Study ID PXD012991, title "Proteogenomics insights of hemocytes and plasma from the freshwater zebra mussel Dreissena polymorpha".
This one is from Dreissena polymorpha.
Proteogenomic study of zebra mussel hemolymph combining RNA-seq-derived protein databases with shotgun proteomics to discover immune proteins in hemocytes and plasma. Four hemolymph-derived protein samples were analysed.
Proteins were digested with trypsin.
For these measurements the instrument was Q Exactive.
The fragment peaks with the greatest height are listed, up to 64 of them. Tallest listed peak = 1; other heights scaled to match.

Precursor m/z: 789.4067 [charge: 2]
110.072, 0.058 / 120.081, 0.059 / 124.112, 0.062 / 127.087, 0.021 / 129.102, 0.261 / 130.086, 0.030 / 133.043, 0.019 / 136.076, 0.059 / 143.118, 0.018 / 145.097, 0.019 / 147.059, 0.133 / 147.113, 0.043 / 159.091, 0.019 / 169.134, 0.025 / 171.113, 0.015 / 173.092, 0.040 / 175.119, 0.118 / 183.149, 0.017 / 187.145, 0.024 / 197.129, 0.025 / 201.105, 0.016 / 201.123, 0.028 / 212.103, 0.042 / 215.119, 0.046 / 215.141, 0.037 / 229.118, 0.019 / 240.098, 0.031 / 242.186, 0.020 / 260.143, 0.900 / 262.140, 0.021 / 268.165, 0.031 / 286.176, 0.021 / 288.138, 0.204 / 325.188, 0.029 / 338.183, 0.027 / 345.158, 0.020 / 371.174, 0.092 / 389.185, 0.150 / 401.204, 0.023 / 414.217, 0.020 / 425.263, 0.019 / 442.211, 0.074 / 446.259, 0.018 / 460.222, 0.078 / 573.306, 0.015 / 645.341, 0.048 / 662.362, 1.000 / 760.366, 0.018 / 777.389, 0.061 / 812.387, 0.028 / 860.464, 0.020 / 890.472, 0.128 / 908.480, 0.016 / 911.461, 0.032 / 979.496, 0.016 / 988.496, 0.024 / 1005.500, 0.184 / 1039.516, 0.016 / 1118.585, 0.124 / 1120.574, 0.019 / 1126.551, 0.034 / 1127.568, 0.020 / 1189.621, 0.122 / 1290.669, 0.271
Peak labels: {"y(1) +R": 175.119, "y(2) +Y": 338.183, "y(5) +PNL": 662.362, "y(6) +D": 777.389, "y(7) +L": 890.472, "y(8) +D": 1005.500, "y(9) +L": 1118.585, "y(10) +A": 1189.621, "y(11) +T": 1290.669, "b(2) +(carb)-MI": 288.138, "b(3) +T": 389.185, "b(4) +A": 460.222, "b(5) +L": 573.306, "y(5)-NH3": 645.341, "y(6)-NH3": 760.366, "b(3)-H2O": 371.174, "b(4)-H2O": 442.211, "a(1)": 147.059, "a(2)": 260.143, "internal TA-CO": 145.097, "internal TA": 173.092, "internal IT-CO": 187.145, "internal IT-H2O": 197.129, "internal LD-CO": 201.123, "internal PN": 212.103, "internal IT": 215.141, "internal LD": 229.118, "internal ITA-H2O": 268.165, "internal ITA": 286.176, "internal PNL": 325.188, "internal TALD": 401.204, "imm Y": 136.076}
Match: (carb)-MITALDLDPNLYR, strong
Molecular formula: C69H112N18O22S
Precursor error: +4.4 ppm
Protein match: Myosin motor domain-containing protein (DPMN_026642, A0A9D4RDQ0)
Protein positions: 643-655
Neutral mass: 1576.799 Da
Order not fixed by the main ion series: M1-I2, P9-L11